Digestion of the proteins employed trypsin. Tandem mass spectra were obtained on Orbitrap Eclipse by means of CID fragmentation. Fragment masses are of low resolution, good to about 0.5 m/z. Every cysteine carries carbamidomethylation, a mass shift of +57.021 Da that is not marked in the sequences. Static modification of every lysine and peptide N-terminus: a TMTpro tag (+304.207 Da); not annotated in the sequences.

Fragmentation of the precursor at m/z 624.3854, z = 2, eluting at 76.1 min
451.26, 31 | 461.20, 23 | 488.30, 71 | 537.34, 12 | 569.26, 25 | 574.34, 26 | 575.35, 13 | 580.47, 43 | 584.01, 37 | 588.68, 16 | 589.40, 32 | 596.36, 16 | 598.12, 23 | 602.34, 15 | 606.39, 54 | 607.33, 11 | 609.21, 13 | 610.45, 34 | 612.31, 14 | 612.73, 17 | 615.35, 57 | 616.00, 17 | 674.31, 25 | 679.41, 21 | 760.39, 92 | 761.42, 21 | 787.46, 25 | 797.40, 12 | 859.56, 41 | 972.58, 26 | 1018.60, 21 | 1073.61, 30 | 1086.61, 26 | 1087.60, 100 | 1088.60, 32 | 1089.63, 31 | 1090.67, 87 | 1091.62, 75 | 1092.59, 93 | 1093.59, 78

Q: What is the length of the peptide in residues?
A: Peptide length = 9 residues.

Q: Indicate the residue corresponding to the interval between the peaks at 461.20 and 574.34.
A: Gap: 113.14 | Match: leucine or isoleucine (L/I) | Residue mass: 113.08

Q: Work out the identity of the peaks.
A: 760.39: b5; 488.30: y4; 615.35: parent-H2O²⁺; 859.56: b6; 1073.61: b8; 972.58: b7; 574.34: b3; 787.46: y7; 674.31: y6; 461.20: b2; 761.42: b5 isotope; 575.35: b3 isotope

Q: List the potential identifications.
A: GVLGEVLTR
Est. probability: 99%

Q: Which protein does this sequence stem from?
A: Transcriptional regulator, MarR family (KY5_3848c, A0A291QBI0), residues 154 to 162.

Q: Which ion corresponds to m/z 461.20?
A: m/z: 461.20 | Ion: b2 | Description: the first 2 residues (GV), charge 1+

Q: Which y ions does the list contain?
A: y4, y6 and y7.

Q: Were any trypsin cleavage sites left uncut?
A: None.